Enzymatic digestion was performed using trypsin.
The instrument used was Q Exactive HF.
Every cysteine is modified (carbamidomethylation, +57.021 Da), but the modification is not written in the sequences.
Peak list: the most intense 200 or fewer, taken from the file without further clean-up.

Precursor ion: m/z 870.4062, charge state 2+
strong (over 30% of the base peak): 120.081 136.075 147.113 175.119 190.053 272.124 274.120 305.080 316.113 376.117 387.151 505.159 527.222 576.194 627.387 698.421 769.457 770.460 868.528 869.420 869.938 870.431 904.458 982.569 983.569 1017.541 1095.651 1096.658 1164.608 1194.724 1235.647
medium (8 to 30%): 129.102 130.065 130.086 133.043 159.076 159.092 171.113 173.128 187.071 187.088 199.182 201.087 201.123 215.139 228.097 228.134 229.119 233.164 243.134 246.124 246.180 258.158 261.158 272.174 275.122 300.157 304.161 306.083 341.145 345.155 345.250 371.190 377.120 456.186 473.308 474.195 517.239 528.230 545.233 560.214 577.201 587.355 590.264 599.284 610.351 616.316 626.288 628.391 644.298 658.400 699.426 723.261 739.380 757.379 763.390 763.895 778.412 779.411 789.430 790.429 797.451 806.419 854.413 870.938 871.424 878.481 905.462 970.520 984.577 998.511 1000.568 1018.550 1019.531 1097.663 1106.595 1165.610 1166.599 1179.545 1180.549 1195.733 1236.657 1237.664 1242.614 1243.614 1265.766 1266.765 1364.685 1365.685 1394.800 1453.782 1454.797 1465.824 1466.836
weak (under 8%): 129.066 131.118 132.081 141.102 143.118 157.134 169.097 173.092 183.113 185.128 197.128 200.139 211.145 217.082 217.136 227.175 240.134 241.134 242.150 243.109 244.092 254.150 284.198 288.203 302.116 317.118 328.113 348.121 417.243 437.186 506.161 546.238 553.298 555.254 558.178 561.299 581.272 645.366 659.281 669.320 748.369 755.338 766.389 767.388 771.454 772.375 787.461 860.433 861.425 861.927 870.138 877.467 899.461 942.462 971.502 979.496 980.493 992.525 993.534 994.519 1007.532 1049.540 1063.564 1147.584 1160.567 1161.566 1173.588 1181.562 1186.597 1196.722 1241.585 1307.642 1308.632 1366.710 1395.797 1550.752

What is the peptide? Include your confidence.
[+42.0106]-M[+15.9949]DAEAFLDMANQVVK
Confidence in the match: 99%
Not ruled out: -

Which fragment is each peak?
147.11 → y1
246.18 → y2
345.25 → y3
473.31 → y4
587.36 → y5
789.43 → y7
904.46 → y8
1017.54 → y9
1164.61 → y10
1235.65 → y11
1364.69 → y12
1550.75 → y14
190.05 → b1
305.08 → b2
376.12 → b3
505.16 → b4
576.19 → b5
723.26 → b6
129.10 → y1-H2O
130.09 → y1-NH3
1147.58 → y10-NH3
348.12 → a3
272.12 → AEA internal
316.11 → DAE internal
387.15 → DAEA internal
120.08 → F immonium
306.08 → b2 isotope
317.12 → DAE internal isotope
377.12 → b3 isotope
506.16 → b4 isotope
577.20 → b5 isotope
790.43 → y7 isotope
905.46 → y8 isotope
1018.55 → y9 isotope
1165.61 → y10 isotope
1236.66 → y11 isotope
1237.66 → y11 2nd isotope
1365.69 → y12 isotope

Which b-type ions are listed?
b1, b2, b3, b4, b5 and b6.